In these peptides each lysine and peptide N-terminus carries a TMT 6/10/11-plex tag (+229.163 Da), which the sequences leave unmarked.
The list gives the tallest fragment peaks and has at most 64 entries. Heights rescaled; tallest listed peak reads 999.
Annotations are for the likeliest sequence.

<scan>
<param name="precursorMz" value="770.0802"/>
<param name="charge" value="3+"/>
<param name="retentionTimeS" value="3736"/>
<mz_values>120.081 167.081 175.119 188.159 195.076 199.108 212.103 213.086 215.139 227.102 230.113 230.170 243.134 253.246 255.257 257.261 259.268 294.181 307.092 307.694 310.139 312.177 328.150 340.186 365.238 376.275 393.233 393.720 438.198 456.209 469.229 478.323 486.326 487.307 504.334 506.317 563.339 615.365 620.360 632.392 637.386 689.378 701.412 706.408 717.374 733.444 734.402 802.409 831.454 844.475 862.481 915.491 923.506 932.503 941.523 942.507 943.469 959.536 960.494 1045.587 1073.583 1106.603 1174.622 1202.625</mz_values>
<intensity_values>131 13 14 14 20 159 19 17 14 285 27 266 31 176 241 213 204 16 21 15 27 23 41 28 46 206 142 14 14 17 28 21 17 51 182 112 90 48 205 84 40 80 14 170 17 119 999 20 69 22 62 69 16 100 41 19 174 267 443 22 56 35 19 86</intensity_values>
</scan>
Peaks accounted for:
mz,ion
734.402,b5
960.494,b7
227.102,PE internal
959.536,y6
230.170,intact tag
376.275,y1
620.360,b4
504.334,y2
943.469,b7-17
706.408,a5
199.108,PE-28 internal
393.233,b1
120.081,imm F
733.444,y4
506.317,b2
932.503,a7
563.339,b3
1202.625,b9
632.392,y3
831.454,b6
862.481,y5
1073.583,b8
487.307,y2-17
615.365,y3-17
365.238,a1
941.523,y6-18
328.150,PET internal
1106.603,y7
243.134,EI internal
340.186,PEI internal
469.229,PEIE internal
310.139,PET-18 internal
230.113,TQ internal
844.475,y5-18
1045.587,a8
478.323,a2
212.103,NP internal
1174.622,a9
717.374,b5-17
486.326,y2-18
456.209,PETQ internal
215.139,EI-28 internal
Candidates:
1. YLGGNPEIEFPETQQK (0.99)
Formula: C99[13C]8H164N22[15N]2O32; Error: +1.5 ppm; Share of listed intensity explained: 80%; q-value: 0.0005; Specificity: one end was not made by the enzyme

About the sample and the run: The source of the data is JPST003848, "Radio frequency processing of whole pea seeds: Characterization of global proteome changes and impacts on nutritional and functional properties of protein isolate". This one is from Lathyrus oleraceus subsp. oleraceus. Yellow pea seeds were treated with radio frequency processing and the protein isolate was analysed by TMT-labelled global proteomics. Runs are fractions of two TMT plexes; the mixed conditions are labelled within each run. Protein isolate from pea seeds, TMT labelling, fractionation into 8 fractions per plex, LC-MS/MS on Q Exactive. Recorded for this sample: material: seed protein isolate. Proteins were digested with trypsin. Spectra from Q Exactive.